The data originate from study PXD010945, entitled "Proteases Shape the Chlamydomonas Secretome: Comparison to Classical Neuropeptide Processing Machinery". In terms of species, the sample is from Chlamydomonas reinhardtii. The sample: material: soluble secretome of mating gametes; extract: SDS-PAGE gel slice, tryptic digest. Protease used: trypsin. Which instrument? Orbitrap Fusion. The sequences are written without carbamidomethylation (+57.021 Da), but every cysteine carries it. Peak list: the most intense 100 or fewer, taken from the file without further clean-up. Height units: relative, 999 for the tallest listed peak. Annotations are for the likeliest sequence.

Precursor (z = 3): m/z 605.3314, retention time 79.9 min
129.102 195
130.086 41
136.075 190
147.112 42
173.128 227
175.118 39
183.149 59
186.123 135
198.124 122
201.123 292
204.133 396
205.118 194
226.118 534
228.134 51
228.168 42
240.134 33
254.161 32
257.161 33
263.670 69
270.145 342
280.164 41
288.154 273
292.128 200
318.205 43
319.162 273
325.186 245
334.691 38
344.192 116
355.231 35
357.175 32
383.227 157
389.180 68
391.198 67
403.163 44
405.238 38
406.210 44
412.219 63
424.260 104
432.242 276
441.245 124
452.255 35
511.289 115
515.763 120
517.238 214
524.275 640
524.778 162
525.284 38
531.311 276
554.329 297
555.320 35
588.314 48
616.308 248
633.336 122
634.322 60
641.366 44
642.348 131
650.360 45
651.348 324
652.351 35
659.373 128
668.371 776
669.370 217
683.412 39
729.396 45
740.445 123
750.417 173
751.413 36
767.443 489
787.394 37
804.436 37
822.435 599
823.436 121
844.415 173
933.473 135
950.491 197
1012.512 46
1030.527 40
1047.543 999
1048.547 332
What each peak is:
  147.112 y(1) +K
  204.133 y(2) +G
  319.162 y(3) +D
  432.242 y(4) +L
  531.311 y(5) +V
  659.373 y(6) +Q
  822.435 y(7) +Y
  950.491 y(8) +Q
  1047.543 y(9) +P
  524.275 y(9)^2+
  257.161 b(2) +KQ
  344.192 b(3) +S
  441.245 b(4) +P
  554.329 b(5) +I
  668.371 b(6) +N
  334.691 b(6)^2+
  767.443 b(7) +V
  642.348 b(11)^2+
  129.102 y(1)-H2O
  130.086 y(1)-NH3
  186.123 y(2)-H2O
  641.366 y(6)-H2O
  804.436 y(7)-H2O
  933.473 y(8)-NH3
  1030.527 y(9)-NH3
  515.763 y(9)-NH3^2+
  240.134 b(2)-NH3
  650.360 b(6)-H2O
  651.348 b(6)-NH3
  750.417 b(7)-NH3
  633.336 b(11)-H2O^2+
  198.124 internal-PQ-CO
  226.118 internal-PQ
  228.134 internal-IN
  292.128 internal-QY
  325.186 internal-PIN
  389.180 internal-PQY
  391.198 internal-YQV
  412.219 internal-SPIN
  517.238 internal-PQYQ
  616.308 internal-PQYQV
  729.396 internal-PQYQVL
  136.075 Y immonium
  524.778 y(9)^2+ M+1
  525.284 y(9)^2+ M+2
  652.351 b(6)-NH3 M+1
  669.370 b(6) M+1
  751.413 b(7)-NH3 M+1
  823.436 y(7) M+1
  1048.547 y(9) M+1
Match: KQSPINVPQYQVLDGK 0.99
Mods: none
Chemical formula: C81H132N22O25
Backbone bonds with an ion: 14 of 15
Precursor neutral mass: 1812.972 Da